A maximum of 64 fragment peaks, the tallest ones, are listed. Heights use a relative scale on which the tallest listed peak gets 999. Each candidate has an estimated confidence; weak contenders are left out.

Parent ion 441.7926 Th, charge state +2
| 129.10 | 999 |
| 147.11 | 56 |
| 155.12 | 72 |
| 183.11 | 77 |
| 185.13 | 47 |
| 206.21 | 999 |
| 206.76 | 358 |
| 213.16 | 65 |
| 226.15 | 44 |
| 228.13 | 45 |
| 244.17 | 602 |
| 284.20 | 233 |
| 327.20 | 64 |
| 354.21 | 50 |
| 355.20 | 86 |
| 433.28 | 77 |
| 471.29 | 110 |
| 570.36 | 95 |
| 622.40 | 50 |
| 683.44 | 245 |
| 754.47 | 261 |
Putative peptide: KAIVVQPK
Confidence: 99%
Formula: C41H75N11O10
Monoisotopic mass: 881.5698 Da
Precursor error: +0.9 ppm
Bonds covered: 6 of 7
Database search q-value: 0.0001
From protein: Inosine-5'-monophosphate dehydrogenase related protein II (PF1953, Q8TZN4)
Position in protein: 14-21
Species: Pyrococcus furiosus
Observed mass: 881.571 Da
Residues the ladder does not order: V5-Q6
Matched peaks:
129.10,y1-H2O
147.11,y1
183.11,b2-NH3
226.15,y2-H2O
244.17,y2
284.20,int. AIV
327.20,int. VVQ
354.21,y3-H2O
355.20,y3-NH3
433.28,precursor-NH3++
471.29,y4
570.36,y5
683.44,y6
754.47,y7

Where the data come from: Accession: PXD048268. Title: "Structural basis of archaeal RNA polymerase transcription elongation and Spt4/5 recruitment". The sample was taken from Pyrococcus furiosus. Conditions of this sample: material: His-tag affinity eluate from cell lysate; genotype: His-tagged rpoD (RNA polymerase subunit D); treatment: pulldown bait: His-tagged RNA polymerase; time: 12 hours growth; medium: half-strength SME with yeast extract, peptone, pyruvate; setting: 95 °C, anaerobic. The protein sample was treated with trypsin for digestion. Instrument: Q Exactive HF.